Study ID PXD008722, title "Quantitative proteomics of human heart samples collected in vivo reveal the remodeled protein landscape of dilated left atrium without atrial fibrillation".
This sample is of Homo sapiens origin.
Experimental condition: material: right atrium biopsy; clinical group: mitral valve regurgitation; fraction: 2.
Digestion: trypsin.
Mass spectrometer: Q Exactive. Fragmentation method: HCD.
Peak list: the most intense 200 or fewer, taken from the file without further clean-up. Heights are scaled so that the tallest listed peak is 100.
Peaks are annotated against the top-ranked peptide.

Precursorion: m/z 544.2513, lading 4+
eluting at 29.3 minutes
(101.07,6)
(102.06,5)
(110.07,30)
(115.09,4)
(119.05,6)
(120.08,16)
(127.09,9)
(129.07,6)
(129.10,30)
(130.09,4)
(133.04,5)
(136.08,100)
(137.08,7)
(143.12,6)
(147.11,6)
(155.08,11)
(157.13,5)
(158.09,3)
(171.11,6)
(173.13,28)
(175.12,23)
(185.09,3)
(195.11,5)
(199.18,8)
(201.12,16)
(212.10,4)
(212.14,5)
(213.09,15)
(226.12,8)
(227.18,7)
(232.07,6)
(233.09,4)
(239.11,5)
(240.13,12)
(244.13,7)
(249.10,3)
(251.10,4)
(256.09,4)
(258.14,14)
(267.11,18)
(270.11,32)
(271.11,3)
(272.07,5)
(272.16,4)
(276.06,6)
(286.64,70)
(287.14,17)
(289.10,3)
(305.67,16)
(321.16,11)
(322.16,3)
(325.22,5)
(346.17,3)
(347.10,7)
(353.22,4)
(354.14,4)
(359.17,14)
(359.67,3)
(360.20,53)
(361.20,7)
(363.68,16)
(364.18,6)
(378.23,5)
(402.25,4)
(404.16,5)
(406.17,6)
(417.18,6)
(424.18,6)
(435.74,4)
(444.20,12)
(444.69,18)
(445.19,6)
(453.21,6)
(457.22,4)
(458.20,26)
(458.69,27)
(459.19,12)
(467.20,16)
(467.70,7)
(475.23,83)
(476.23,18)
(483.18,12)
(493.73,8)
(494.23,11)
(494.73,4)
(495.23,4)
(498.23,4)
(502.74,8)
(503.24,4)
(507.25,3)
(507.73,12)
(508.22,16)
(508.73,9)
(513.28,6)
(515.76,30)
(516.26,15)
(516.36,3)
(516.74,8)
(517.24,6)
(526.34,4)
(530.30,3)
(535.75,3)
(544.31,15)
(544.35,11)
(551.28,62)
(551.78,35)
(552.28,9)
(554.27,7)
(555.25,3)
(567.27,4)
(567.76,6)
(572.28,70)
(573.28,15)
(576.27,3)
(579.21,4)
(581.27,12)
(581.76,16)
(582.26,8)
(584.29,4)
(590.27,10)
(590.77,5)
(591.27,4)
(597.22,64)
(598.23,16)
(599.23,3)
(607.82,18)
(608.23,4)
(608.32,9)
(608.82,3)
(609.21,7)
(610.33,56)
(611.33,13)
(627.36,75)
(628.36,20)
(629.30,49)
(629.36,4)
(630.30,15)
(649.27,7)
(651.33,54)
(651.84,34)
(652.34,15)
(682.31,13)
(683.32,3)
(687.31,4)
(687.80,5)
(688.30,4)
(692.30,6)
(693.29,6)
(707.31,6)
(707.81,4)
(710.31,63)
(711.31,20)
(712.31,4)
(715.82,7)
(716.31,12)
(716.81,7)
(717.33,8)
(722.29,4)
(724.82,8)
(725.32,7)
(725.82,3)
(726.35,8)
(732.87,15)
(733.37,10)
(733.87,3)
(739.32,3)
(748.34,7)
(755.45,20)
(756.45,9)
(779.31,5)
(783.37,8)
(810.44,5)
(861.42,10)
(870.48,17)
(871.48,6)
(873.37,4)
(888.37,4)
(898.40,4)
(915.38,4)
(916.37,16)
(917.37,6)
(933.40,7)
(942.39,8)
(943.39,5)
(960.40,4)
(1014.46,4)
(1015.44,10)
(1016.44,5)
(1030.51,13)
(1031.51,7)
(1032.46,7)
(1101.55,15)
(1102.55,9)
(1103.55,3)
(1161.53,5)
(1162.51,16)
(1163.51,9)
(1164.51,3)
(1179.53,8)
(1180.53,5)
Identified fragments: 175.12 = y1 | 360.20 = y3 | 475.23 = y4 | 572.28 = y5 | 286.64 = y5²⁺ | 629.30 = y6 | 726.35 = y7 | 363.68 = y7²⁺ | 783.37 = y8 | 898.40 = y9 | 498.23 = y10²⁺ | 289.10 = b2 | 739.32 = b6 | 933.40 = b8 | 467.20 = b8²⁺ | 1032.46 = b9 | 516.74 = b9²⁺ | 1179.53 = b10 | 590.27 = b10²⁺ | 724.82 = b13²⁺ | 158.09 = y1-NH3 | 457.22 = y4-H2O | 458.20 = y4-NH3 | 555.25 = y5-NH3 | 272.07 = b2-NH3 | 608.23 = b5-H2O | 609.21 = b5-NH3 | 722.29 = b6-NH3 | 779.31 = b7-NH3 | 915.38 = b8-H2O | 916.37 = b8-NH3 | 458.69 = b8-NH3²⁺ | 1014.46 = b9-H2O | 1015.44 = b9-NH3 | 507.73 = b9-H2O²⁺ | 508.22 = b9-NH3²⁺ | 1161.53 = b10-H2O | 1162.51 = b10-NH3 | 581.27 = b10-H2O²⁺ | 581.76 = b10-NH3²⁺ | 687.31 = b12-H2O²⁺ | 687.80 = b12-NH3²⁺ | 715.82 = b13-H2O²⁺ | 716.31 = b13-NH3²⁺ | 101.07 = a1 | 212.10 = internal GPG | 270.11 = internal PDG | 417.18 = internal FPDG | 424.18 = internal PDGPG | 102.06 = imm(E) | 110.07 = imm(H) | 120.08 = imm(F) | 133.04 = imm(C(cam)) | 271.11 = internal PDG M+1 | 287.14 = y5²⁺ M+1 | 361.20 = y3 M+1 | 364.18 = y7²⁺ M+1 | 459.19 = b8-NH3²⁺ M+1 | 467.70 = b8²⁺ M+1 | 476.23 = y4 M+1 | 508.73 = b9-NH3²⁺ M+1 | 517.24 = b9²⁺ M+1 | 573.28 = y5 M+1 | 582.26 = b10-NH3²⁺ M+1 | 590.77 = b10²⁺ M+1 | 591.27 = b10²⁺ M+2 | 630.30 = y6 M+1 | 688.30 = b12-NH3²⁺ M+1 | 716.81 = b13-NH3²⁺ M+1 | 725.32 = b13²⁺ M+1 | 725.82 = b13²⁺ M+2 | 917.37 = b8-NH3 M+1 | 1016.44 = b9-NH3 M+1 | 1163.51 = b10-NH3 M+1 | 1164.51 = b10-NH3 M+2 | 1180.53 = b10 M+1
Match: QC[+57.0215]EAHLGHVFPDGPGPN[+0.9840]GQR (98%)
Elemental formula: C92H136N30O30S
Precursor error: +0.1 ppm
Bonds covered: 13 of 19
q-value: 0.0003
Organism: Homo sapiens
Measured neutral mass: 2172.976 Da
Order not shown by the fragments: Q1-C2, E3-L6, G7-H8, G18-Q19